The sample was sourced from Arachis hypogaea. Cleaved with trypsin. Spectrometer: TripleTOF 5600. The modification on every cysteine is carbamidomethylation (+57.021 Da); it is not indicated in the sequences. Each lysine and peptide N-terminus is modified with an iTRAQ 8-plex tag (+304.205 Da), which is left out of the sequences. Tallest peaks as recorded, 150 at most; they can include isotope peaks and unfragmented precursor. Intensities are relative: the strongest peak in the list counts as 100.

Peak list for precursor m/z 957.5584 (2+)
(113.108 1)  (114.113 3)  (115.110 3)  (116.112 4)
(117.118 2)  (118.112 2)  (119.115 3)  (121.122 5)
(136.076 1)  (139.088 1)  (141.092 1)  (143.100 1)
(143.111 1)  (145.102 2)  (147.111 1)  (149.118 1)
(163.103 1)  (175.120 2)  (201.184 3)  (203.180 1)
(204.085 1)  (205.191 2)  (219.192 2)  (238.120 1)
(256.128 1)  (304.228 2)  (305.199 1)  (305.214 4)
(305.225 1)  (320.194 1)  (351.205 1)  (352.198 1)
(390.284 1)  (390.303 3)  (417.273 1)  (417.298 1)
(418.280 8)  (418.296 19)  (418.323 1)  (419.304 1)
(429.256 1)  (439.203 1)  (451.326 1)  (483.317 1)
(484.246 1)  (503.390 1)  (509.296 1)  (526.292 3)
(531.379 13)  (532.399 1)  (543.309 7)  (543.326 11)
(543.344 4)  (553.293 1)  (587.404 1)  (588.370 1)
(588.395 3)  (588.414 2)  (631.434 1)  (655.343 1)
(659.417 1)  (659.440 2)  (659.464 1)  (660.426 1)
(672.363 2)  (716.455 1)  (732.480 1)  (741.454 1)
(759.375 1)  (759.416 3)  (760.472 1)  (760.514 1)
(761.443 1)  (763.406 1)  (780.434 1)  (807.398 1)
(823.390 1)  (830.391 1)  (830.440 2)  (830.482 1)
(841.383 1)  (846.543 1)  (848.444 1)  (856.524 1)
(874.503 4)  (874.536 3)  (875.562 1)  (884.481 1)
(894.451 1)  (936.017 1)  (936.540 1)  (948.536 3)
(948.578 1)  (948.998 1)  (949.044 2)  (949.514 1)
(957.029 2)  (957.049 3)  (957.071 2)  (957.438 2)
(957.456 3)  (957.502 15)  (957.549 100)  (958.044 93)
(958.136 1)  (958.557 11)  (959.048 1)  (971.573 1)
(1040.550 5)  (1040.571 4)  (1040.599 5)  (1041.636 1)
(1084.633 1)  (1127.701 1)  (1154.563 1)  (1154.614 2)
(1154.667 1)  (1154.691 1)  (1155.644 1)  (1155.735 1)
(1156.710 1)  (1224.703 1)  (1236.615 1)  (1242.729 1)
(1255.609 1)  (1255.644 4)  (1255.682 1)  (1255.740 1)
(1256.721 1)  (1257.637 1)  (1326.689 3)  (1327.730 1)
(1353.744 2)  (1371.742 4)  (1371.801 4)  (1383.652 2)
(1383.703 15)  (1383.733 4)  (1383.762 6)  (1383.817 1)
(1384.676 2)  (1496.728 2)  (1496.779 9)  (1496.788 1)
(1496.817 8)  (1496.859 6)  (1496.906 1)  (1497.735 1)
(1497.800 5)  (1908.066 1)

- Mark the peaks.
  113.108 -> reporter ion; 114.113 -> reporter ion; 115.110 -> reporter ion; 116.112 -> reporter ion; 117.118 -> reporter ion; 118.112 -> reporter ion; 119.115 -> reporter ion; 121.122 -> reporter ion; 175.120 -> y1; 238.120 -> int PGT-H2O; 256.128 -> int PGT; 305.214 -> cleaved tag; 390.303 -> a1; 418.296 -> b1; 503.390 -> a2; 526.292 -> y5-NH3; 531.379 -> b2; 543.326 -> y5; 588.395 -> b3; 655.343 -> y6-NH3; 659.440 -> b4; 672.363 -> y6; 760.472 -> b5; 830.440 -> y8; 856.524 -> b6-H2O; 874.536 -> b6; 948.536 -> p-H2O 2+; 949.044 -> p-H2O 2+ isotope; 957.549 -> p 2+; 958.044 -> p 2+ isotope; 971.573 -> b7; 1040.571 -> y10; 1154.614 -> y11; 1224.703 -> b10-H2O; 1242.729 -> b10; 1255.682 -> y12; 1326.689 -> y13; 1353.744 -> b11-H2O; 1371.801 -> b11; 1383.733 -> y14; 1496.817 -> y15

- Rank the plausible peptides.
  LIGATNPLASEPGTIR [99%]

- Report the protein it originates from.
  Nucleoside diphosphate kinase (Ahy_A09g045992, Q45W80), residues 88 to 103; it is shared, with other genes numbering 1.